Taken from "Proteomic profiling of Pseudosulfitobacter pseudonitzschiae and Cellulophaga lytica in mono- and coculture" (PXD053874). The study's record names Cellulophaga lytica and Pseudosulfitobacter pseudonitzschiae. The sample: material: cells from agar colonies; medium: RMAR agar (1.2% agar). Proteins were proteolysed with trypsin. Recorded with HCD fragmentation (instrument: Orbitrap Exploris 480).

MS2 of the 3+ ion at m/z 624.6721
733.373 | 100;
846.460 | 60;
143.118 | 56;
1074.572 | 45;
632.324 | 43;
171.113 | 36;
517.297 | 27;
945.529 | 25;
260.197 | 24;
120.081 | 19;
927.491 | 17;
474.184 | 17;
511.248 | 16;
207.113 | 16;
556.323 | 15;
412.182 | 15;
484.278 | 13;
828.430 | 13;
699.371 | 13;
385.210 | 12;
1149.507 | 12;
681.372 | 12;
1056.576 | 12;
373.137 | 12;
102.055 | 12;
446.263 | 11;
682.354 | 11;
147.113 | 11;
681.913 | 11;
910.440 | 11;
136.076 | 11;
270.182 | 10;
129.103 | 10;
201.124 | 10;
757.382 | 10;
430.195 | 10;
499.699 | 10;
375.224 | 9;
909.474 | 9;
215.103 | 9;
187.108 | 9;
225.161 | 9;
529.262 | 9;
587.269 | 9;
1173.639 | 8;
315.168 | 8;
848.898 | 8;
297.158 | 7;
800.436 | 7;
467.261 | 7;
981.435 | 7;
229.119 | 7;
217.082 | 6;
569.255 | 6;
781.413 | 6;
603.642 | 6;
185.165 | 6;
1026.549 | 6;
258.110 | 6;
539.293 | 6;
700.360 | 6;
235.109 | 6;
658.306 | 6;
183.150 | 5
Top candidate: GLVDVNTVEVLTDAADIK
How sure: firm, 99%
Precursor error: +3.0 ppm; Matched intensity: 66%; Cleavages seen: 15 of 17; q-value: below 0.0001; Neutral mass: 1870.994 Da; Order not shown by the fragments: G1-L2, N6-T7
Fragment matches: 102.055 is imm. E; 129.103 is y1-H2O; 143.118 is a2; 147.113 is y1; 171.113 is b2; 187.108 is internal VD-CO; 201.124 is internal TV; 215.103 is internal VD; 217.082 is internal TD; 229.119 is internal VE; 258.110 is internal DAA; 260.197 is y2; 270.182 is b3; 297.158 is internal VNT-H2O; 315.168 is internal VNT; 373.137 is internal DAAD; 375.224 is y3; 385.210 is b4; 430.195 is internal DVNT; 446.263 is y4; 484.278 is b5; 517.297 is y5; 632.324 is y6; 699.371 is b7; 733.373 is y7; 781.413 is b8-NH3; 846.460 is y8; 909.474 is b9-H2O; 945.529 is y9; 1026.549 is b10; 1074.572 is y10; 1173.639 is y11